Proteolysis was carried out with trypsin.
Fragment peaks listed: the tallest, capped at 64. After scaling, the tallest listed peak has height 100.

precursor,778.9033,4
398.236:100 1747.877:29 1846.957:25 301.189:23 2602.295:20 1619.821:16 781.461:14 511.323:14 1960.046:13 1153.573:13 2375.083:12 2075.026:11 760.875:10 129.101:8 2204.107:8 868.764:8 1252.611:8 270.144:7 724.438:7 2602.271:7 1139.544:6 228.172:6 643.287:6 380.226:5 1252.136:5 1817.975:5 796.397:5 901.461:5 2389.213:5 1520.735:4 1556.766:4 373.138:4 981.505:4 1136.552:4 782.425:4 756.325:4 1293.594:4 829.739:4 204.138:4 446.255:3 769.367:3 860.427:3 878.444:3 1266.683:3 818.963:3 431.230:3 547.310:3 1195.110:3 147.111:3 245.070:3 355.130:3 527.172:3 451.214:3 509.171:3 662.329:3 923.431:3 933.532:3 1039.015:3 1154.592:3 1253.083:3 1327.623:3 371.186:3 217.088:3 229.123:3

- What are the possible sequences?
  VKPGYLGTAFAHYDVQVIDEQGNVLPPGK
Certainty: 99%

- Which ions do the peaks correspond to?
  129.101 -> y1-H2O | 147.111 -> y1 | 204.138 -> y2 | 228.172 -> b2 | 229.123 -> int(ID) | 301.189 -> y3 | 355.130 -> int(DEQ-H2O) | 373.138 -> int(DEQ) | 380.226 -> y4-H2O | 398.236 -> y4 | 431.230 -> int(PGYL) | 511.323 -> y5 | 724.438 -> y7 | 760.875 -> b14^2+ | 781.461 -> y8 | 1136.552 -> y11-NH3 | 1153.573 -> y11 | 1154.592 -> y11 M+1 | 1195.110 -> b22^2+ | 1252.136 -> b23^2+ | 1266.683 -> y12 | 1520.735 -> b14 | 1619.821 -> b15 | 1747.877 -> b16 | 1846.957 -> b17 | 1960.046 -> b18 | 2075.026 -> b19 | 2204.107 -> b20 | 2389.213 -> b22 | 2602.295 -> b24

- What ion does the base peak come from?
  m/z 398.236 is labelled y4, which refers to the last 4 residues (PPGK), charge 1+.

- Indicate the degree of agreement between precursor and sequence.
  theoretical_mz=778.9080; error=-6.0 ppm.

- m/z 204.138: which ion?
  m/z 204.138: y2, the last 2 residues (GK), charge 1+.